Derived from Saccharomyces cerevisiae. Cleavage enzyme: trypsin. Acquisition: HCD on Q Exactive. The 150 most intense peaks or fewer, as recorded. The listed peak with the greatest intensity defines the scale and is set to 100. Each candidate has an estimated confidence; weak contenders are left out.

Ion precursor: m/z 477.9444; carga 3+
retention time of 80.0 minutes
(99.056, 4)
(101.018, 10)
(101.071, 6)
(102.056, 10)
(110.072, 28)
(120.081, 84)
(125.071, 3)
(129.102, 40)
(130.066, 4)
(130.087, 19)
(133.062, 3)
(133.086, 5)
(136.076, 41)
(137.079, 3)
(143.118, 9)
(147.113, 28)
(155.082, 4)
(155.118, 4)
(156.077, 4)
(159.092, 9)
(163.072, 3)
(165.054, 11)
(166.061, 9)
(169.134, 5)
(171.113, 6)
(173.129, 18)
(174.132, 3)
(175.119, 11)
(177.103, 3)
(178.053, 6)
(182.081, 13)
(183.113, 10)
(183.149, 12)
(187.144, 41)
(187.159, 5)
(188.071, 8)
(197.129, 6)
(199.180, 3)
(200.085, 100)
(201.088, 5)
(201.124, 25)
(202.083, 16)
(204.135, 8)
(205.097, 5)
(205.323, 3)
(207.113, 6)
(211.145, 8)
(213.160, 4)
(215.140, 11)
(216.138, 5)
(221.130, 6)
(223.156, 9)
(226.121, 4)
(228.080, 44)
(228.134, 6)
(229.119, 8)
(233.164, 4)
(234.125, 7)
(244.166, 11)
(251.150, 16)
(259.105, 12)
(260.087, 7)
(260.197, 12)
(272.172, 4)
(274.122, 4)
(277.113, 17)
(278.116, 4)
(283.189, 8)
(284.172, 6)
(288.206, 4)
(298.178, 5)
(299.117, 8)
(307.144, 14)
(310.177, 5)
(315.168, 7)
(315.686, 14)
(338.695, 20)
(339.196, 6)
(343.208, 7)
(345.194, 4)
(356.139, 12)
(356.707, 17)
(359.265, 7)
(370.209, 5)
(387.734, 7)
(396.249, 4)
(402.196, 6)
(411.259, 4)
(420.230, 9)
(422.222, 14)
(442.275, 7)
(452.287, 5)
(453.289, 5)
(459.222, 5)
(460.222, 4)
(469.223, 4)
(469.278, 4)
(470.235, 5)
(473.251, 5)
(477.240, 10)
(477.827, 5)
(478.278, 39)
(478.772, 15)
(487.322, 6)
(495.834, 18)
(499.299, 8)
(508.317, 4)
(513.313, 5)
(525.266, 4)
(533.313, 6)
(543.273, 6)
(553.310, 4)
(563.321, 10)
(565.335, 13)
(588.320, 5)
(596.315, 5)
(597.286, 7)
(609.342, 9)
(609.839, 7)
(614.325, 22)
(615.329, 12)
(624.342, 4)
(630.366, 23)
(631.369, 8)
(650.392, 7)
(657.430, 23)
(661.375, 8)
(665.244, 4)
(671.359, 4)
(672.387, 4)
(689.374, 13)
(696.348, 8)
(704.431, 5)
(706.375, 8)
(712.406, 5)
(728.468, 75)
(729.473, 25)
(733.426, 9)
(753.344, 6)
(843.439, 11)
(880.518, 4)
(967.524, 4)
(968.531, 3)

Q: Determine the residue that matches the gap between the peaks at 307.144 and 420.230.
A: Difference 113.086, in line with leucine or isoleucine (L/I) (residue mass 113.084).

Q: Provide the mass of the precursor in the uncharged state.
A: 1430.811 Da [(m/z − 1.00728) × 3].

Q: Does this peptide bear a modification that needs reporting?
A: Yes. Reportable: carbamidomethylation on C11.

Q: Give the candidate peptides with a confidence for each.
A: TLLHSHLPLIC[Carbamidomethyl]K
Reliability: very strong, 99%

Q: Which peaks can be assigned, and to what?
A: Imm-H (110.072), y1-H2O (129.102), y1-NH3 (130.087), y1 (147.113), a2 (187.144), b2-H2O (197.129), b2 (215.140), y2 (307.144), y5++ (315.686), b6++ (345.194), y3 (420.230), y4 (533.313), y10++ (609.342), y10++ 13C (609.839), y5 (630.366), y5 13C (631.369), a6 (661.375), b6-H2O (671.359), b6 (689.374)